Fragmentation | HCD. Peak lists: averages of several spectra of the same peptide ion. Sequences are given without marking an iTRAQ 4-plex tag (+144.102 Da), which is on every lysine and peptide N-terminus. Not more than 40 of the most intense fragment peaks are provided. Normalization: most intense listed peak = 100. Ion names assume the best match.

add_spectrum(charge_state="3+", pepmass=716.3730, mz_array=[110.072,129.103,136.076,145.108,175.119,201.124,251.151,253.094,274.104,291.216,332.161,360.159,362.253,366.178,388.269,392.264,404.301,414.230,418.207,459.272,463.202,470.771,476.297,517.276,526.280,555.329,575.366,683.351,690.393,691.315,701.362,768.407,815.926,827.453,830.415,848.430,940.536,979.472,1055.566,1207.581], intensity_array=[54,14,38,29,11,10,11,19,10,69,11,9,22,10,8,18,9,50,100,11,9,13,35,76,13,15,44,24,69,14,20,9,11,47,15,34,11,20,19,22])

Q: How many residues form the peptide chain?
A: Number of residues: 17.

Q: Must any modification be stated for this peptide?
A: No, none to report.

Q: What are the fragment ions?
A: y1 +K at 291.216, y2 +A at 362.253, y3 +N at 476.297, y4 +V at 575.366, y5 +D at 690.393, y6 +H at 827.453, y6++ at 414.230, y7 +I at 940.536, y7++ at 470.771, y8 +D at 1055.566, y13++ at 815.926, b3 +TGD at 418.207, b4 +V at 517.276, b6 +PS at 701.362, b7 +F at 848.430, b8 +M at 979.472, b10 +ID at 1207.581, y3-NH3 at 459.272, b6-H2O at 683.351, b7-H2O at 830.415, internal IH at 251.151, internal HD at 253.094, internal PSF at 332.161, internal MID at 360.159, internal DIH at 366.178, internal PSFM at 463.202, internal PSFMID at 691.315, Imm-H at 110.072, tag ion at 145.108

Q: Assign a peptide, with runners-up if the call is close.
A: TGDVPSFMIDIHDVNAK
Match confidence: 0.99
Other candidates: none